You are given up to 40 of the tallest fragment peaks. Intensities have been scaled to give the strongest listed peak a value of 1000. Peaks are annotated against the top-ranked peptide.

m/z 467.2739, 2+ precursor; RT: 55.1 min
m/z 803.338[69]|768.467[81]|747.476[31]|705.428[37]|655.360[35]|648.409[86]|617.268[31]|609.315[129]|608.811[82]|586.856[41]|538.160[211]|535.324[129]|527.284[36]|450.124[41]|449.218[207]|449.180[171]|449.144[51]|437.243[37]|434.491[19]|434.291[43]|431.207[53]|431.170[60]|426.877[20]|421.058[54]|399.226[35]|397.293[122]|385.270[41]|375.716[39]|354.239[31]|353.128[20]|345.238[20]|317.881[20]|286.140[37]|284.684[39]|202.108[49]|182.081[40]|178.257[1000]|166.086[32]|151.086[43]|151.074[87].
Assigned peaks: {"y1 +F": 166.086, "y4 +QKI": 535.324, "y5 +L": 648.409, "y6 +G": 705.428, "b3 +VEG": 286.140, "b4 +L": 399.226, "b5 +Q": 527.284, "b7 +KI": 768.467}
Sequence: VEGLQKIF
How sure: 0.60
Other candidates: GDLLKIQF (0.15); PTSLQKLF (0.10); PSTIAGKIF (0.05)
Different peptides fit this precursor.
Precursor neutral mass: 932.533 Da

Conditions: The sample was sourced from Homo sapiens. Recorded for this sample: material: brain tumor tissue; clinical group: medulloblastoma; extract: HLA class I immunoprecipitation (W6/32). Prep note: protease digestion skipped. Instrument = Orbitrap Fusion Lumos; fragmentation = CID.